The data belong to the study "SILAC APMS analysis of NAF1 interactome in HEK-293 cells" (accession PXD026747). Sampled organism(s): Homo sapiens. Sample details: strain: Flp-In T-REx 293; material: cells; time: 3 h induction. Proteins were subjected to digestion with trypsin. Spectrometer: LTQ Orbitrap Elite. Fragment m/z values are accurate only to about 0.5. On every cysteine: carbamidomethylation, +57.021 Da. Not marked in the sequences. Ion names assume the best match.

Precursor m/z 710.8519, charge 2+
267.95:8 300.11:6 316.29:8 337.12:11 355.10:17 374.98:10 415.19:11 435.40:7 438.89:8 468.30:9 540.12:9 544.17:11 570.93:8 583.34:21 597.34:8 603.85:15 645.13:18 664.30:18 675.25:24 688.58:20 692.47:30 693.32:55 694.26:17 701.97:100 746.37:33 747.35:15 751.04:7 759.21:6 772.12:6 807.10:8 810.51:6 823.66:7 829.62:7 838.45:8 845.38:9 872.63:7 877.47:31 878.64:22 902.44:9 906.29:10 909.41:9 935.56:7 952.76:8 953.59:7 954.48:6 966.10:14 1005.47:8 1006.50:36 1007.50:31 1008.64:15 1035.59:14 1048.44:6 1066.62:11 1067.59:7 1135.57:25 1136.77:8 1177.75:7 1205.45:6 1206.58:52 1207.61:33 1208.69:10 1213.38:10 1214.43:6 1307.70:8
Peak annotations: y3 +FGK(+4) (355.10), y4 +I (468.30), y5 +D (583.34), y6 +Y (746.37), y7 +M (877.47), y8 +E (1006.50), y9 +E (1135.57), y10 +A (1206.58), y10²⁺ (603.85), y11 +T (1307.70), b4 (415.19), b5 +E (544.17), b6 +M (675.25), b7 +Y (838.45), b9 +DI (1066.62), y3-H2O (337.12), b9-H2O (1048.44), precursor-H2O²⁺ (701.97), y6 iso1 (747.35), y7 iso1 (878.64), b9 iso1 (1067.59), y10 iso1 (1207.61)
Top candidate: ITAEEMYDIFGK(+4)
Probability: 99%
Explained intensity: 51%; Bonds covered: 9 of 11; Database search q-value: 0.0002; Source protein: Splicing factor 3B subunit 6 (SF3B6, Q9Y3B4); Protein positions: 30-41; Taxon: Homo sapiens; Observed mass: 1419.689 Da; Residues the ladder does not order: F10-K12